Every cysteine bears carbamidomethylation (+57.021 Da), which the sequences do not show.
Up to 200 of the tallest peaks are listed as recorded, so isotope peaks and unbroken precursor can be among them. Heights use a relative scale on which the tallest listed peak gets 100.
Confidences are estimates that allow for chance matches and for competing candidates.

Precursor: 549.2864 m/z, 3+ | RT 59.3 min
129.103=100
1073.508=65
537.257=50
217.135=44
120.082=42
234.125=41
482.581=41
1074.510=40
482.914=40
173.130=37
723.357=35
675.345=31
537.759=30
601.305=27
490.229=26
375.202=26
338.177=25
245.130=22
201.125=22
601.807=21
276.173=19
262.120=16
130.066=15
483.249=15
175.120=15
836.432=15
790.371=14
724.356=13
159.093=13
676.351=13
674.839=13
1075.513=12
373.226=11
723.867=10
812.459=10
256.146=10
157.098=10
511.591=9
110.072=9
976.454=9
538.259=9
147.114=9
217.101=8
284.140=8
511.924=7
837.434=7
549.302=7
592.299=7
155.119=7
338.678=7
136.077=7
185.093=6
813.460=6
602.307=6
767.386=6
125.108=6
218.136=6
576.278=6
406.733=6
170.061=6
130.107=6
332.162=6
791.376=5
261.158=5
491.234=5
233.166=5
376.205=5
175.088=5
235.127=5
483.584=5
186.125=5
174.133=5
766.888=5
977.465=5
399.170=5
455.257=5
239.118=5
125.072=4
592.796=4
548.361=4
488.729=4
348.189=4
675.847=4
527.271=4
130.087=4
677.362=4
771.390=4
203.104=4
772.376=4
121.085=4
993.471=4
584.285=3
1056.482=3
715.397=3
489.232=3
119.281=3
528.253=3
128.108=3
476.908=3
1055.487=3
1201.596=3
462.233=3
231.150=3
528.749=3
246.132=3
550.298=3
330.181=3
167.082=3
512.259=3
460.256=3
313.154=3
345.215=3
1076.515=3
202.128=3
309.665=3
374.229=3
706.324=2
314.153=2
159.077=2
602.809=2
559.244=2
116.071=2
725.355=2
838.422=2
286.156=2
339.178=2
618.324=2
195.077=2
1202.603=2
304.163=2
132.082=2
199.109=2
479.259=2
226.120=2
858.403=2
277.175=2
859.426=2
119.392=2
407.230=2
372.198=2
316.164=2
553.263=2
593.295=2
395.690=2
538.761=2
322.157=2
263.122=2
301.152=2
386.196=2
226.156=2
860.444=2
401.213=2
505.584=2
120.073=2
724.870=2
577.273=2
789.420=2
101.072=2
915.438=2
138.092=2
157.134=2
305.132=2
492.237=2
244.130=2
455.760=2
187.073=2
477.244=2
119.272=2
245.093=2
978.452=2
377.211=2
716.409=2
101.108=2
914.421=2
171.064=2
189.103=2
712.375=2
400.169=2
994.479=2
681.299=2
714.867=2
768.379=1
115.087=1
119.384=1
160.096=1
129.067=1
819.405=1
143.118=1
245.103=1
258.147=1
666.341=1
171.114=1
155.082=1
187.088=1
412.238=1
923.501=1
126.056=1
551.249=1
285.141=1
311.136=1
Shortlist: {"LSPFKPWDGKDAER": "very strong, 99%"}
Calculated monoisotopic mass: 1644.8260 Da
Intensity explained: 63%
Bonds covered: 13 of 13
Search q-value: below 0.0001
Protein match: Aconitate hydratase, mitochondrial (ACO1, P82611)
Location: 566-579
Species: Candida albicans
Residues the ladder does not order: none
Peak assignments: y1+ (175.120) | y2+ (304.163) | y3+ (375.202) | y4+ (490.229) | y5+ (618.324) | y5++ (309.665) | y6+ (675.345) | y6++ (338.177) | y7+ (790.371) | y7++ (395.690) | y8+ (976.454) | y8++ (488.729) | y9+ (1073.508) | y9++ (537.257) | y10+ (1201.596) | y10++ (601.305) | y11++ (674.839) | y12+++ (482.581) | y13++ (766.888) | y13+++ (511.591) | b2+ (201.125) | y2-H2O+ (286.156) | y5-NH3++ (301.152) | y9-H2O+ (1055.487) | y9-NH3+ (1056.482) | y9-H2O++ (528.253) | y10-H2O++ (592.299) | a2+ (173.130) | int(SP-CO) (157.098) | int(DA-CO) (159.077) | int(SP-H2O) (167.082) | int(SP) (185.093) | int(GK) (186.125) | int(DA) (187.073) | int(PF-CO) (217.135) | int(KP) (226.156) | int(KD) (244.130) | int(PF) (245.130) | int(PW-CO) (256.146) | int(FK) (276.173) | int(PW) (284.140) | int(SPF-H2O) (314.153) | int(SPF) (332.162) | int(PFK) (373.226) | int(PWD) (399.170) | int(KPW) (412.238) | int(SPFK) (460.256) | int(PWDGK) (584.285) | int(PFKPWD) (771.390) | imm K (101.108) | imm F (120.082) | imm W (159.093) | imm F isotope (121.085) | imm W isotope (160.096) | a2+ isotope (174.133) | b2+ isotope (202.128) | int(PF-CO) isotope (218.136) | int(PF) isotope (246.132) | int(FK) isotope (277.175) | int(PW) isotope (285.141) | y6++ isotope (338.678) | y6++ 2nd isotope (339.178) | int(PFK) isotope (374.229) | y3+ isotope (376.205) | y3+ 2nd isotope (377.211) | int(PWD) isotope (400.169) | y12+++ isotope (482.914) | y12+++ 2nd isotope (483.249) | y12+++ 3rd isotope (483.584) | y8++ isotope (489.232) | y4+ isotope (491.234) | y4+ 2nd isotope (492.237) | y13+++ isotope (511.924) | y13+++ 2nd isotope (512.259) | y9++ isotope (537.759) | y9++ 2nd isotope (538.259) | y9++ 3rd isotope (538.761) | y10-H2O++ isotope (592.796) | y10-H2O++ 2nd isotope (593.295) | y10++ isotope (601.807) | y10++ 2nd isotope (602.307) | y10++ 3rd isotope (602.809) | y6+ isotope (676.351) | y13++ isotope (767.386) | y7+ isotope (791.376) | y8+ isotope (977.465) | y9+ isotope (1074.510) | y9+ 2nd isotope (1075.513) | y9+ 3rd isotope (1076.515) | y10+ isotope (1202.603)
Looks chimeric with: NFIFNNSNK (2+, m/z 549.28): y1+ (147.114) | y2+ (261.158) | b2+ (262.120) | y3+ (348.189) | y4+ (462.233) | y5+ (576.278) | y7+ (836.432)

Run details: This one is from Candida albicans. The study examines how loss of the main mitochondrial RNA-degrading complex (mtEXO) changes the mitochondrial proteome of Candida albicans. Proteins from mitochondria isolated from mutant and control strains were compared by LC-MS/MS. Proteolysis was carried out with trypsin. Measured on LTQ Orbitrap Elite (HCD).